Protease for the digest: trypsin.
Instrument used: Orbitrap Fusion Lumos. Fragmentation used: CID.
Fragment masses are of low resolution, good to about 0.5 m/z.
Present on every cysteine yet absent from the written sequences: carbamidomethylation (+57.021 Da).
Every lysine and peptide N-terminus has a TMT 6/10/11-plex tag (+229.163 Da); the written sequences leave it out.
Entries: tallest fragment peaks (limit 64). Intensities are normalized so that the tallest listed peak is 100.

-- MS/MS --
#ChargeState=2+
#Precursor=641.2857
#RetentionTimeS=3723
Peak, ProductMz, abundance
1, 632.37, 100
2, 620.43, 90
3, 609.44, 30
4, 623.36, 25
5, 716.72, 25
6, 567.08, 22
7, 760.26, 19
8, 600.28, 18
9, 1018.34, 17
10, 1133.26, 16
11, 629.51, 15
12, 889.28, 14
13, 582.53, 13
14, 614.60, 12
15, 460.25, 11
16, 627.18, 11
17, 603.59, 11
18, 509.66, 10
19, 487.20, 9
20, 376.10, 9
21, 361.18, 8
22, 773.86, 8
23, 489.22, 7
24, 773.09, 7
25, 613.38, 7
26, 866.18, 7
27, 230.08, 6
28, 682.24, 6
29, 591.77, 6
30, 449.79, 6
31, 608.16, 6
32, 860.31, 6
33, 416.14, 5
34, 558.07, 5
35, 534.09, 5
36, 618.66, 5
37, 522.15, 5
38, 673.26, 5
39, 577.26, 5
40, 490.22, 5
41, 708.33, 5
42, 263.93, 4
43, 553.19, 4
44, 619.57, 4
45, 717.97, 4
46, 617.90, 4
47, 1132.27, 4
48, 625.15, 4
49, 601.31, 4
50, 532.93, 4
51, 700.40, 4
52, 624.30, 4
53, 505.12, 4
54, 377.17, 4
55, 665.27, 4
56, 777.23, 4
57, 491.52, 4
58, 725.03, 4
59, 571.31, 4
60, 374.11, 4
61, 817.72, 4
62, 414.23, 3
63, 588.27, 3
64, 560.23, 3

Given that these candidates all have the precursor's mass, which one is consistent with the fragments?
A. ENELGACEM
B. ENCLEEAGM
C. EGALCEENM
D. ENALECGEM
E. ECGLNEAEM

Select C (EGALCEENM). Matches among the b and y ions: 2 for A, 1 for B, 11 for C, 2 for D and 1 for E.

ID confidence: 99%
Explained peaks:
- y2, 263.93
- y4, 522.15
- y5, 682.24
- y7, 866.18
- b2, 416.14
- b3, 487.20
- b4, 600.28
- b5, 760.26
- b6, 889.28
- b7, 1018.34
- y3-NH3, 376.10
- y4-NH3, 505.12
- y6-H2O, 777.23
- precursor-H2O++, 632.37
- b4 iso1, 601.31